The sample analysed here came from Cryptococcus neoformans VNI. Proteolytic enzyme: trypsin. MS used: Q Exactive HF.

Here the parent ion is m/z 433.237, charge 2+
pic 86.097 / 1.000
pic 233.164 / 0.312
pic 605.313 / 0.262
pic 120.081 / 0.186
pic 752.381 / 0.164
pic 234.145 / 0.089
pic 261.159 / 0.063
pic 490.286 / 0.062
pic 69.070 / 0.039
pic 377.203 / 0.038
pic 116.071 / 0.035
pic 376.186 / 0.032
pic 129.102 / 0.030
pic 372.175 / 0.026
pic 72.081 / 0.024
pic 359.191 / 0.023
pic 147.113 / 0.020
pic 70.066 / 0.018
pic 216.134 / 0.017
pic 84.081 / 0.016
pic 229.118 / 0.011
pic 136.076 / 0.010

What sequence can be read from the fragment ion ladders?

Since the precursor at m/z 433.237 has charge 2+, its neutral mass is 864.459 Da.

y ions: C-terminus first, starting mass water plus a proton (19.018):
y1 147.113: +128.095 = K
y2 234.145: +87.032 = S
y3 377.203: +143.058 = E(+14.02)
y4 490.286: +113.083 = L/I
y5 605.313: +115.027 = D
y6 752.381: +147.068 = F
What is left from the last y ion to MH+: 113.09 = L/I

b-ion ladder, read starting at the N-terminus, from a single proton (1.007):
b2 261.159: +260.152 = perhaps F + L/I (order unknown)
b3 376.186: +115.027 = D

The matched peptide reads IFDLE[+14.0157]SK and has a calculated mass of 864.459 Da. Caveat: nothing in these steps tells L from I.

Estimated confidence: 90%
Fragment ions: K-NH3 immonium = 84.081; L/I immonium = 86.097; F immonium = 120.081; y1-H2O = 129.102; y1 = 147.113; y2-H2O = 216.134; internal-DL = 229.118; a2 = 233.164; y2 = 234.145; b2 = 261.159; y3-H2O = 359.191; internal-DLE[+14.0157] = 372.175; b3 = 376.186; y3 = 377.203; y4 = 490.286; y5 = 605.313; y6 = 752.381